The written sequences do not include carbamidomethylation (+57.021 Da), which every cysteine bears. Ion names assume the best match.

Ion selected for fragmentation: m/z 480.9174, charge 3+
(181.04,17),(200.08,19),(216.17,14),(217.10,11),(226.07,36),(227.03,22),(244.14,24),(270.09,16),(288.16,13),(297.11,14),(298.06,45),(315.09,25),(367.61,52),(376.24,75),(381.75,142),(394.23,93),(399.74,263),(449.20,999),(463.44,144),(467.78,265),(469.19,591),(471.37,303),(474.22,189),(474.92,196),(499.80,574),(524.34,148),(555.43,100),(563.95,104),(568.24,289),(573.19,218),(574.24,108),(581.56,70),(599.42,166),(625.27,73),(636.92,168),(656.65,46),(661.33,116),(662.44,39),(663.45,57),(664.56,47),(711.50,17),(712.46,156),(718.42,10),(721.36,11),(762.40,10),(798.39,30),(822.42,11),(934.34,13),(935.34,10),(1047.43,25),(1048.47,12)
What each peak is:
499.80,y9^2+
471.37,y4-H2O
467.78,b9-H2O^2+
399.74,y7^2+
573.19,b11-H2O^2+ or b11-NH3^2+
474.92,precursor-H2O^3+
636.92,b12-H2O^2+
599.42,y11^2+
524.34,b10-H2O^2+
381.75,b7-H2O^2+
661.33,y6
563.95,y10^2+
394.23,y11-H2O^3+ or y11-NH3^3+
376.24,y3
625.27,b6-H2O
656.65,y12^2+
298.06,b3-NH3
662.44,y6 13C
226.07,b2-H2O
798.39,y7
1047.43,b10-H2O
315.09,b3
244.14,b2
Best candidate: QDAQSLHGDIPQK[Label:2H(4)]
Certainty: high, 99%
Monoisotopic mass: 1439.7307 Da
Precursor error: -0.2 ppm
Matched intensity: 51%
Cleavages seen: 7 of 12
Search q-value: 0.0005
From protein: Nucleolar RNA helicase 2 (DDX21, Q9NR30)
Protein positions: 462-474
Protein's organism: Homo sapiens
Precursor neutral mass: 1439.730 Da
Order taken from the database: S5-L6, G8-I10, P11-K13

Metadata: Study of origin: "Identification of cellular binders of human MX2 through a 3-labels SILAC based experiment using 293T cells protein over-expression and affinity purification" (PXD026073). Source species: Homo sapiens. Conditions of this sample: strain: 293T; material: cell lysate; extract: streptavidin affinity purification. enzyme=trypsin. Instrument | LTQ Orbitrap Velos. Low-resolution MS/MS; allow 0.5 m/z on fragment masses.